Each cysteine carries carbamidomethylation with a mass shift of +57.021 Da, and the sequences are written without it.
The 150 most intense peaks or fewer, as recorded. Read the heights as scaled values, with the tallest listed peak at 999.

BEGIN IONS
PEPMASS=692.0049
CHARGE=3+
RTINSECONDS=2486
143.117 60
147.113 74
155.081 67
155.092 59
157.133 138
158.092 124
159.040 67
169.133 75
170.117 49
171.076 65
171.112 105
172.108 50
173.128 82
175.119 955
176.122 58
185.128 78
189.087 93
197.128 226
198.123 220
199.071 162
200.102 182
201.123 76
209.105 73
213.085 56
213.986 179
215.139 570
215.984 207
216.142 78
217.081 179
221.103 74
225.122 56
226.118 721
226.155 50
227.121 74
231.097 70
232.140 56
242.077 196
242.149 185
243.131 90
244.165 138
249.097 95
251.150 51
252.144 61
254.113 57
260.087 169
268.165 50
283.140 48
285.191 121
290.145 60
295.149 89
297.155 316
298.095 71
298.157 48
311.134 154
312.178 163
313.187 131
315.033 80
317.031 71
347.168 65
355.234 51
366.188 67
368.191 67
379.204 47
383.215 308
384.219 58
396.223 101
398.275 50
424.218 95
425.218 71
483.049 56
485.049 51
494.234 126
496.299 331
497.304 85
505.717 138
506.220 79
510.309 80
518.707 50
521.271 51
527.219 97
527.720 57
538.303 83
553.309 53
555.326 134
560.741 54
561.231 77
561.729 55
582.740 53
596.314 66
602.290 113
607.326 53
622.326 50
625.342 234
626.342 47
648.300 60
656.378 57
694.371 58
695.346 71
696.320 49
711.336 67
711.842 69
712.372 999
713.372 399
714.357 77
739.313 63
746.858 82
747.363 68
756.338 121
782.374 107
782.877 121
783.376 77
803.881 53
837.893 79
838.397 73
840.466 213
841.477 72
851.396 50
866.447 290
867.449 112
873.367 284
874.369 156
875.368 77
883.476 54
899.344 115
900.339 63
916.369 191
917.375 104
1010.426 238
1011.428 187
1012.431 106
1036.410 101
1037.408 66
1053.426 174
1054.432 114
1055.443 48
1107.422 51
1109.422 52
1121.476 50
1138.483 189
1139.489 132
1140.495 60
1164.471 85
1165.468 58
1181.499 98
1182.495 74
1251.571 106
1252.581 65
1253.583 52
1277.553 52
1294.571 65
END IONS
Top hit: ELPQAAGLLQHCCSYK(carb)R
Assignment confidence: 0.70
Next best: another sequence or form (prob. 0.30)
Peaks accounted for:
158.092: y1-NH3
175.119: y1
176.122: y1 iso1
200.102: AAG internal
215.139: a2
216.142: a2 iso1
225.122: b2-H2O
242.149: AGL internal
243.131: b2
290.145: y4-NH3^2+
297.155: PQA internal
298.157: PQA internal iso1
313.187: AAGL internal
355.234: LLQ internal
368.191: PQAA internal
379.204: LQH internal
518.707: y7-NH3^2+
521.271: b5-H2O
527.219: y7^2+
527.720: y7^2+ iso1
582.740: y8-NH3^2+
596.314: y4
739.313: y5-NH3
756.338: y5
803.881: y13^2+
899.344: y6-NH3
900.339: y6-NH3 iso1
916.369: y6
917.375: y6 iso1
1036.410: y7-NH3
1037.408: y7-NH3 iso1
1053.426: y7
1054.432: y7 iso1
1055.443: y7 iso2
1164.471: y8-NH3
1165.468: y8-NH3 iso1
1181.499: y8
1182.495: y8 iso1
1277.553: y9-NH3
1294.571: y9

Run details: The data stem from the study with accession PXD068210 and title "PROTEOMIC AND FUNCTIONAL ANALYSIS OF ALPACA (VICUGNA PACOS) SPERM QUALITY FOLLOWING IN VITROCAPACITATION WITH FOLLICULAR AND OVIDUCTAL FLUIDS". Sample origin: Vicugna pacos. Protease: trypsin. MS instrument: Q Exactive | fragmentation: HCD.